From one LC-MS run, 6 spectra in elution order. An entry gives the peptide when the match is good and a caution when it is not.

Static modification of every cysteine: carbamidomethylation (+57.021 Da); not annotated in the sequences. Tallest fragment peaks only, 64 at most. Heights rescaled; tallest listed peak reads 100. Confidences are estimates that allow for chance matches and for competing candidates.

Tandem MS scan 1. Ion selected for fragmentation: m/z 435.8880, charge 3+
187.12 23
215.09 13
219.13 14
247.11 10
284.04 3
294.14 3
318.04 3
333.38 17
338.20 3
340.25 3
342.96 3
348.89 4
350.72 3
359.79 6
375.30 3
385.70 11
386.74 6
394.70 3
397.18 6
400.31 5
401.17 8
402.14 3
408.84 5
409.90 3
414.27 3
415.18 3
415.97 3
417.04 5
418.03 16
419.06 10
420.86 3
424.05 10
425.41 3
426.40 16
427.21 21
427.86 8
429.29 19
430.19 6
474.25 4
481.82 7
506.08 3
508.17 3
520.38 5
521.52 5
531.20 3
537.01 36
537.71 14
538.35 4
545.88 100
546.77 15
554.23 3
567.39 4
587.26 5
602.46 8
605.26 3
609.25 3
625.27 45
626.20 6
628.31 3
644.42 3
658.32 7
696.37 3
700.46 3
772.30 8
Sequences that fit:
1. TLQDELSSHFK isolated at M+1 0.99
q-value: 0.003
Fragment ions:
187.12 23 a2
215.09 13 b2
219.13 14 none
247.11 10 none
284.04 3 none
294.14 3 none
318.04 3 none
333.38 17 none
338.20 3 none
340.25 3 none
342.96 3 none
348.89 4 none
350.72 3 none
359.79 6 none
375.30 3 none
385.70 11 none
386.74 6 none
394.70 3 none
397.18 6 none
400.31 5 none
401.17 8 none
402.14 3 none
408.84 5 none
409.90 3 none
414.27 3 none
415.18 3 none
415.97 3 none
417.04 5 none
418.03 16 none
419.06 10 none
420.86 3 none
424.05 10 y7^2
425.41 3 none
426.40 16 none
427.21 21 none
427.86 8 none
429.29 19 none
430.19 6 none
474.25 4 none
481.82 7 none
506.08 3 none
508.17 3 none
520.38 5 none
521.52 5 none
531.20 3 none
537.01 36 y9-18^2
537.71 14 none
538.35 4 none
545.88 100 y9^2
546.77 15 none
554.23 3 none
567.39 4 none
587.26 5 none
602.46 8 none
605.26 3 y5
609.25 3 none
625.27 45 none
626.20 6 none
628.31 3 none
644.42 3 none
658.32 7 none
696.37 3 none
700.46 3 none
772.30 8 none

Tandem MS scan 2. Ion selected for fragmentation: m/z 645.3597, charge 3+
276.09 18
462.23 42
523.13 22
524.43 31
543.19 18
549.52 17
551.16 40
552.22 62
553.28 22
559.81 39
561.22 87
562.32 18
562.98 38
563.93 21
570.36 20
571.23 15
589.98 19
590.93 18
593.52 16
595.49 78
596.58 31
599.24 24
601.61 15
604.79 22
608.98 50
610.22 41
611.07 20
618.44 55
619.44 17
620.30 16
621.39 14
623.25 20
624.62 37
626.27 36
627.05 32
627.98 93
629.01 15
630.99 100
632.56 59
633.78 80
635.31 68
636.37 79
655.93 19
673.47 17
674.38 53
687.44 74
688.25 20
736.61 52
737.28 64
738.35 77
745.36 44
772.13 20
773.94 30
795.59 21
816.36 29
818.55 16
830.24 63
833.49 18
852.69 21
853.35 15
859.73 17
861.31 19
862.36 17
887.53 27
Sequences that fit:
1. FQPVYVVDVAAAIVN(deam)SLK 0.95
Error: +0.6 ppm
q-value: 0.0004
Fragment ions:
276.09 18 b2
462.23 42 y4
523.13 22 none
524.43 31 b9^2
543.19 18 none
549.52 17 none
551.16 40 none
552.22 62 none
553.28 22 none
559.81 39 b10^2
561.22 87 y5
562.32 18 y5 13C
562.98 38 none
563.93 21 none
570.36 20 none
571.23 15 none
589.98 19 none
590.93 18 none
593.52 16 none
595.49 78 b11^2
596.58 31 none
599.24 24 none
601.61 15 none
604.79 22 none
608.98 50 none
610.22 41 none
611.07 20 none
618.44 55 none
619.44 17 none
620.30 16 none
621.39 14 none
623.25 20 none
624.62 37 none
626.27 36 none
627.05 32 none
627.98 93 none
629.01 15 none
630.99 100 b12^2
632.56 59 none
633.78 80 none
635.31 68 b5
636.37 79 none
655.93 19 none
673.47 17 none
674.38 53 y6
687.44 74 b13^2
688.25 20 none
736.61 52 none
737.28 64 b14^2
738.35 77 none
745.36 44 y7
772.13 20 none
773.94 30 none
795.59 21 none
816.36 29 y8 or b7-17
818.55 16 none
830.24 63 y16^2
833.49 18 b7
852.69 21 none
853.35 15 none
859.73 17 none
861.31 19 none
862.36 17 none
887.53 27 y9

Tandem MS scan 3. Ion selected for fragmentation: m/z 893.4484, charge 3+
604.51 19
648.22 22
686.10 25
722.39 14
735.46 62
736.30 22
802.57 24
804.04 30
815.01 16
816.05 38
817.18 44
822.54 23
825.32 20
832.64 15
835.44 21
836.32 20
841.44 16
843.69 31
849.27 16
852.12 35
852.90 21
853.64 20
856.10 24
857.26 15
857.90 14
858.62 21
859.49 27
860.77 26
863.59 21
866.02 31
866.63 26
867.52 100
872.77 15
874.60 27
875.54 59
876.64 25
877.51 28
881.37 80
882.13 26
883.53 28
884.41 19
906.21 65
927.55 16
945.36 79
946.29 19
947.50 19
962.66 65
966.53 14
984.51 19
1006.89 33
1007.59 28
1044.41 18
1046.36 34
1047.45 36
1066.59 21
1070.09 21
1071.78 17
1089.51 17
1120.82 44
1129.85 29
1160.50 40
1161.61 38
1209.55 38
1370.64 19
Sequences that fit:
1. VLIDNIEEYAPIVYTPTVGAVCQN 0.90
Error: -2.8 ppm
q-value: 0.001
Fragment ions:
604.51 19 none
648.22 22 y6
686.10 25 b12^2
722.39 14 none
735.46 62 b13^2
736.30 22 none
802.57 24 none
804.04 30 none
815.01 16 none
816.05 38 none
817.18 44 b14^2
822.54 23 none
825.32 20 none
832.64 15 none
835.44 21 none
836.32 20 none
841.44 16 none
843.69 31 none
849.27 16 none
852.12 35 none
852.90 21 none
853.64 20 none
856.10 24 none
857.26 15 none
857.90 14 none
858.62 21 b15-18^2
859.49 27 none
860.77 26 none
863.59 21 none
866.02 31 none
866.63 26 none
867.52 100 b15^2
872.77 15 none
874.60 27 none
875.54 59 none
876.64 25 none
877.51 28 none
881.37 80 none
882.13 26 none
883.53 28 none
884.41 19 none
906.21 65 none
927.55 16 none
945.36 79 y9
946.29 19 y9 13C
947.50 19 none
962.66 65 none
966.53 14 b17^2
984.51 19 none
1006.89 33 none
1007.59 28 none
1044.41 18 b19^2
1046.36 34 y10
1047.45 36 none
1066.59 21 none
1070.09 21 none
1071.78 17 none
1089.51 17 b9
1120.82 44 b21-18^2
1129.85 29 b21^2
1160.50 40 b10
1161.61 38 none
1209.55 38 y11 or b22^2
1370.64 19 b12

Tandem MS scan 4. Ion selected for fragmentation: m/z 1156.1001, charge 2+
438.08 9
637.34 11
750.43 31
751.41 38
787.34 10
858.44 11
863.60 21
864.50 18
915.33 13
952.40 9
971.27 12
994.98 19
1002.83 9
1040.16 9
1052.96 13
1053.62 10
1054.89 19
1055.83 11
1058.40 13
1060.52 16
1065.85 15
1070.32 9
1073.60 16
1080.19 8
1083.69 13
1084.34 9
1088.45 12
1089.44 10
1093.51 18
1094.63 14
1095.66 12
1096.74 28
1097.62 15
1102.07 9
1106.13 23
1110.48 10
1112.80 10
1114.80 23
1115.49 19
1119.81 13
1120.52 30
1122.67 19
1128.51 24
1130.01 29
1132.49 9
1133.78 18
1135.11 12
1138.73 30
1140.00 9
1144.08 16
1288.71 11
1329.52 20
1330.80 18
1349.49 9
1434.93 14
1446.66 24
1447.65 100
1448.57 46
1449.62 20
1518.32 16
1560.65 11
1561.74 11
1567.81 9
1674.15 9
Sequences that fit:
1. QLSN(deam)AACNSLLFKLIMAIM(ox)R 0.10
2. QLSNAACN(deam)SLLFKLIM(ox)AIMR 0.10
3. QLSNAACN(deam)SLLFKLIMAIM(ox)R 0.05
4. Q(deam)LSNAACNSLLFKLIMAIM(ox)R 0.05
The peaks do not settle the modification site.
Fragment ions, assuming the first:
438.08 9 none
637.34 11 y5
750.43 31 y6
751.41 38 none
787.34 10 none
858.44 11 none
863.60 21 y7
864.50 18 none
915.33 13 none
952.40 9 none
971.27 12 none
994.98 19 none
1002.83 9 none
1040.16 9 none
1052.96 13 none
1053.62 10 none
1054.89 19 none
1055.83 11 none
1058.40 13 none
1060.52 16 b10
1065.85 15 none
1070.32 9 none
1073.60 16 none
1080.19 8 none
1083.69 13 none
1084.34 9 none
1088.45 12 none
1089.44 10 none
1093.51 18 none
1094.63 14 none
1095.66 12 none
1096.74 28 none
1097.62 15 none
1102.07 9 none
1106.13 23 none
1110.48 10 none
1112.80 10 none
1114.80 23 none
1115.49 19 none
1119.81 13 none
1120.52 30 none
1122.67 19 none
1128.51 24 none
1130.01 29 none
1132.49 9 none
1133.78 18 none
1135.11 12 none
1138.73 30 y9
1140.00 9 none
1144.08 16 none
1288.71 11 none
1329.52 20 none
1330.80 18 none
1349.49 9 none
1434.93 14 none
1446.66 24 none
1447.65 100 none
1448.57 46 none
1449.62 20 none
1518.32 16 none
1560.65 11 none
1561.74 11 none
1567.81 9 none
1674.15 9 none

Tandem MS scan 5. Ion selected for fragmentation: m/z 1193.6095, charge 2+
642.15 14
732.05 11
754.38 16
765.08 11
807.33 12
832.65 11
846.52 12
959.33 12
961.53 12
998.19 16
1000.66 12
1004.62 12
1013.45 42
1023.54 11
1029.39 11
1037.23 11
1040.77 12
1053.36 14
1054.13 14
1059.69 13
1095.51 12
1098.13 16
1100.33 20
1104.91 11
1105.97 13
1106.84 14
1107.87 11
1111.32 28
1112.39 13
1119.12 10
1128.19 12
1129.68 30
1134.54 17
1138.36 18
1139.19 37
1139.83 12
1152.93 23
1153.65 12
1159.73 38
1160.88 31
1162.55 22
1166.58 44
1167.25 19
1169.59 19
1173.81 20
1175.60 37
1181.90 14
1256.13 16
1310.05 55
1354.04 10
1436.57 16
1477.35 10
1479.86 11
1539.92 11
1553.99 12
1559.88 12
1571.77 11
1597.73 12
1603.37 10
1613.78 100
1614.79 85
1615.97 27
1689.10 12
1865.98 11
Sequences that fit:
1. ISVEDDLPDDVEVLNVIEIMK isolated at M+1 0.60
Fragment ions:
642.15 14 none
732.05 11 none
754.38 16 b7-18
765.08 11 none
807.33 12 y14^2
832.65 11 none
846.52 12 y7
959.33 12 y8
961.53 12 none
998.19 16 none
1000.66 12 none
1004.62 12 none
1013.45 42 none
1023.54 11 none
1029.39 11 none
1037.23 11 none
1040.77 12 none
1053.36 14 none
1054.13 14 none
1059.69 13 none
1095.51 12 none
1098.13 16 none
1100.33 20 none
1104.91 11 none
1105.97 13 none
1106.84 14 none
1107.87 11 none
1111.32 28 none
1112.39 13 none
1119.12 10 none
1128.19 12 none
1129.68 30 none
1134.54 17 none
1138.36 18 none
1139.19 37 none
1139.83 12 none
1152.93 23 none
1153.65 12 none
1159.73 38 none
1160.88 31 none
1162.55 22 none
1166.58 44 none
1167.25 19 none
1169.59 19 y10-18
1173.81 20 none
1175.60 37 none
1181.90 14 none
1256.13 16 none
1310.05 55 none
1354.04 10 none
1436.57 16 none
1477.35 10 none
1479.86 11 none
1539.92 11 b14
1553.99 12 none
1559.88 12 none
1571.77 11 none
1597.73 12 none
1603.37 10 none
1613.78 100 y14
1614.79 85 y14 13C
1615.97 27 none
1689.10 12 none
1865.98 11 b17

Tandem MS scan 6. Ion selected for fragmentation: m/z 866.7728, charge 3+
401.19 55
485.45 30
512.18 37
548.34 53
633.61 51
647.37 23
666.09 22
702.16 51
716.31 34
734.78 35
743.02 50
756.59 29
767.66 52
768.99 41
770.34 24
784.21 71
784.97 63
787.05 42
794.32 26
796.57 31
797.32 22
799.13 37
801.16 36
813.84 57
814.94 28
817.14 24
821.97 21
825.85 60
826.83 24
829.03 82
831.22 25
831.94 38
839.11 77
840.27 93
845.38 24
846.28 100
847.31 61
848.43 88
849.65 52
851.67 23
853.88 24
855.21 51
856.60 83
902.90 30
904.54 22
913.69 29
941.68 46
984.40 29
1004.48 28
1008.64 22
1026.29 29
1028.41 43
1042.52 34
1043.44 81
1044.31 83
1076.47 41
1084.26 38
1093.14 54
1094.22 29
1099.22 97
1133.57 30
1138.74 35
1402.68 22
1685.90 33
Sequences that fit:
1. LADLVGFGVAVATGMQYLENFPER isolated at M+1 0.90
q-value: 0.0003
Fragment ions:
401.19 55 y3
485.45 30 none
512.18 37 b5
548.34 53 y4
633.61 51 none
647.37 23 none
666.09 22 none
702.16 51 b15^2
716.31 34 b7
734.78 35 none
743.02 50 y12^2
756.59 29 none
767.66 52 none
768.99 41 none
770.34 24 none
784.21 71 none
784.97 63 none
787.05 42 none
794.32 26 none
796.57 31 none
797.32 22 none
799.13 37 none
801.16 36 none
813.84 57 none
814.94 28 none
817.14 24 none
821.97 21 none
825.85 60 none
826.83 24 none
829.03 82 none
831.22 25 none
831.94 38 none
839.11 77 none
840.27 93 none
845.38 24 none
846.28 100 none
847.31 61 none
848.43 88 none
849.65 52 none
851.67 23 none
853.88 24 none
855.21 51 none
856.60 83 none
902.90 30 none
904.54 22 y7
913.69 29 none
941.68 46 y17^2
984.40 29 none
1004.48 28 none
1008.64 22 none
1026.29 29 none
1028.41 43 none
1042.52 34 b11
1043.44 81 y19^2
1044.31 83 none
1076.47 41 none
1084.26 38 none
1093.14 54 y20^2
1094.22 29 none
1099.22 97 b21^2
1133.57 30 none
1138.74 35 b22-18^2
1402.68 22 b15
1685.90 33 none

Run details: The protease used was trypsin. Fragmentation = CID. Fragments were measured at unit resolution, so match them within 0.5 m/z.